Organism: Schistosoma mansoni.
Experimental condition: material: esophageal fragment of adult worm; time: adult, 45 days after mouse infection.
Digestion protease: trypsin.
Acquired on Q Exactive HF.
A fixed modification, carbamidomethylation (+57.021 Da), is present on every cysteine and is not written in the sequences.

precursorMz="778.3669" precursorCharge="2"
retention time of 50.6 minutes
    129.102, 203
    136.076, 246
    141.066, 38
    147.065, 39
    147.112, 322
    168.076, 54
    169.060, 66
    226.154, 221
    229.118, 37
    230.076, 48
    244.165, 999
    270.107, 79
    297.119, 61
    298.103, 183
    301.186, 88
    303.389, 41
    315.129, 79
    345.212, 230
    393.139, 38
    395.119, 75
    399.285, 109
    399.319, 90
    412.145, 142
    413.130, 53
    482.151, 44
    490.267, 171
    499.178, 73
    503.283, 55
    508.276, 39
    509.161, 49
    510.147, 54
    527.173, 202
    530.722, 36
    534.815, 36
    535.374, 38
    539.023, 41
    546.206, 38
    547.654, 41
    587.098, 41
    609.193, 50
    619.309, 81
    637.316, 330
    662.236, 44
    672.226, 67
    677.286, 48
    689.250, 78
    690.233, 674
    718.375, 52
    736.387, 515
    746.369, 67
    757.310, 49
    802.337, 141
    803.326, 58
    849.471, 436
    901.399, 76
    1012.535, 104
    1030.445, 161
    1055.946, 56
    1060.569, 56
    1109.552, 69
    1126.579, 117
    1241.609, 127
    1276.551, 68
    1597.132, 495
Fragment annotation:
* 147.112 = y1
* 244.165 = y2
* 345.212 = y3
* 508.276 = y4
* 637.316 = y5
* 736.387 = y6
* 849.471 = y7
* 1012.535 = y8
* 1126.579 = y9
* 1241.609 = y10
* 315.129 = b3
* 129.102 = y1-H2O
* 226.154 = y2-H2O
* 490.267 = y4-H2O
* 619.309 = y5-H2O
* 718.375 = y6-H2O
* 1109.552 = y9-NH3
* 168.076 = b2-H2O
* 169.060 = b2-NH3
* 297.119 = b3-H2O
* 298.103 = b3-NH3
* 412.145 = b4-H2O
* 413.130 = b4-NH3
* 527.173 = b5-NH3
* 689.250 = b6-H2O
* 690.233 = b6-NH3
* 802.337 = b7-H2O
* 803.326 = b7-NH3
* 901.399 = b8-H2O
* 1030.445 = b9-H2O
* 229.118 = internal-VE
* 230.076 = internal-DN
* 393.139 = internal-DNY
* 136.076 = immonium Y
Top candidate: QGEDNYLVEYTPK
Confidence: very strong, 99%
Alternatives: n/a
Modified residues: none | Formula: C69H102N16O25 | Theoretical neutral mass: 1554.7202 Da | Explained intensity: 75% | Cleavages seen: 10 of 12 | Precursor neutral mass: 1554.719 Da